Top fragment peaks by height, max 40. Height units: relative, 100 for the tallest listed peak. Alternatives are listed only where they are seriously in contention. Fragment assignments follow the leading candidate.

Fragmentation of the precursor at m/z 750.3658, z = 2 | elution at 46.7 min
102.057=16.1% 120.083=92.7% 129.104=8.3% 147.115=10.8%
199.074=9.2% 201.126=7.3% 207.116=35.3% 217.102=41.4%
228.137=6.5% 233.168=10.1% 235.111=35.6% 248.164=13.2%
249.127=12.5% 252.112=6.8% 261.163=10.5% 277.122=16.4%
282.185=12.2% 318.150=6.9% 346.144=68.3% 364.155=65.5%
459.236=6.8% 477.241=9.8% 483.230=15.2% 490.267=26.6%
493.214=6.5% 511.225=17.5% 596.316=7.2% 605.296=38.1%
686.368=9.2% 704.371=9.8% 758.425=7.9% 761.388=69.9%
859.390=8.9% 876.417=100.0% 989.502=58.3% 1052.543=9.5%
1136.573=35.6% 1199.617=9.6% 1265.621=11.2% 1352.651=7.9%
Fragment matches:
147.115	y1 +K
248.164	y2 +T
490.267	y4 +NQ
605.296	y5 +D
704.371	y6 +V
761.388	y7 +G
876.417	y8 +D
989.502	y9 +L
1136.573	y10 +F
1265.621	y11 +E
1352.651	y12 +S
235.111	b2 +FS
364.155	b3 +E
511.225	b4 +F
129.104	y1-18
859.390	y8-17
217.102	b2-18
346.144	b3-18
493.214	b4-18
207.116	a2
483.230	a4
233.168	FL-28 internal
249.127	EF-28 internal
261.163	FL internal
277.122	EF internal
477.241	SEFL internal
102.057	Imm-E
120.083	Imm-F
Shortlist:
1. FSEFLDGVDNQTK, near certain
Formula: C66H98N16O24; Monoisotopic mass: 1498.6940 Da; Intensity explained: 90%; Bonds covered: 11 of 12; Measured neutral mass: 1498.717 Da

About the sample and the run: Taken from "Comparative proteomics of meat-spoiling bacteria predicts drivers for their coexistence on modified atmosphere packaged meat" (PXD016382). Sample conditions: material: bacterial cells; medium: meat simulation medium; time: exponential growth phase. Cleaved with trypsin. MS instrument: Q Exactive HF-X | fragmentation: HCD.